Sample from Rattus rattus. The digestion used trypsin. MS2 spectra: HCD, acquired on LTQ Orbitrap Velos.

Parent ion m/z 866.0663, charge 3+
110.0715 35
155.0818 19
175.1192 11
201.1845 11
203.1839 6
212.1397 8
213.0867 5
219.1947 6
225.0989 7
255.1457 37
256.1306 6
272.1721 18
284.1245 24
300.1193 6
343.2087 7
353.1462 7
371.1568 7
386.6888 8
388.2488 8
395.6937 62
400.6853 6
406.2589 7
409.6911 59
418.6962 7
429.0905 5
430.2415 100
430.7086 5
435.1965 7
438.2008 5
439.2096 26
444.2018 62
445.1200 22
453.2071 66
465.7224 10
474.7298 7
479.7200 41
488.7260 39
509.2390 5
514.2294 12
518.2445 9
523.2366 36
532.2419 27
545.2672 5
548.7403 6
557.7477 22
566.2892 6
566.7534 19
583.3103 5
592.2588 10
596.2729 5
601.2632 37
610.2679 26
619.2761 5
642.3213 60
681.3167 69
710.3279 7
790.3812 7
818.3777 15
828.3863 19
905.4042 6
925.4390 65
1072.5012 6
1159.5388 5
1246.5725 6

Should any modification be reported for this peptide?
Yes, record an iTRAQ 8-plex tag on the N-terminus and carbamidomethylation on C2.

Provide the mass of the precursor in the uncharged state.
A neutral mass of 2595.177 Da follows from (m/z − 1.00728) × 3.

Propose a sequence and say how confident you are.
(itraq8)-TC(cam)DHSASSSLSSFPGEPDSAPR, very high, 99%

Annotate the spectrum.
H immonium 110.0715, int(PG) 155.0818, y(1) 175.1192, int(PD) 213.0867, int(HS) 225.0989, y(2)-NH3 255.1457, int(SAP) 256.1306, y(2) 272.1721, int(PGE) 284.1245, int(PDS) 300.1193, y(3) 343.2087, int(PDSA) 371.1568, b(4)-H2O^2 400.6853, b(1) 406.2589, b(4)^2 409.6911, y(4) 430.2415, b(5)-H2O^2 444.2018, b(5)^2 453.2071, b(6)-H2O^2 479.7200, b(6)^2 488.7260, b(7)-H2O^2 523.2366, b(7)^2 532.2419, y(5) 545.2672, b(2) 566.2892, b(8)-H2O^2 566.7534, b(9)-H2O^2 610.2679, b(9)^2 619.2761, y(6) 642.3213, b(3) 681.3167, b(11)-H2O^2 710.3279, a(4) 790.3812, b(4) 818.3777, y(8) 828.3863, b(5) 905.4042, y(9) 925.4390, y(10) 1072.5012, y(11) 1159.5388, y(12) 1246.5725

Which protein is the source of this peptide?
Protein Shroom2 (Shroom2, Q7TP36, Rattus norvegicus), residues 609 to 630.

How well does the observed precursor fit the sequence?
The error is -1.7 ppm relative to the theoretical m/z of 866.0677.